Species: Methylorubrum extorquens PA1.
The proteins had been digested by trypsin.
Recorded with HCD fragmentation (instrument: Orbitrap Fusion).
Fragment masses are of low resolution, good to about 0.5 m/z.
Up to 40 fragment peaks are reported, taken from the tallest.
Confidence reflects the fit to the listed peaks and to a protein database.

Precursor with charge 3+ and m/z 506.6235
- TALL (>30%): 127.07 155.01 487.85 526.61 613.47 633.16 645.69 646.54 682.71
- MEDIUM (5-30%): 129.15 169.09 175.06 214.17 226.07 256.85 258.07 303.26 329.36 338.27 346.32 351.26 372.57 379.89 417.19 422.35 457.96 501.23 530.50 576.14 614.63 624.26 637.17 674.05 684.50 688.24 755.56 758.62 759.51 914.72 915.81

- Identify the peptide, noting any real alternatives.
  #1 GPVNVHGVLDQVKR	0.99

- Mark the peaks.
  526.61,y9++
633.16,y11++
682.71,y12++
645.69,y5+
155.01,b2+
487.85,y13+++
127.07,a2+
576.14,y10++
530.50,y4+
914.72,y8+
457.96,y8++
351.26,b4-NH3+
175.06,y1+
758.62,y6+
915.81,y8+ isotope
303.26,y2+
379.89,y6++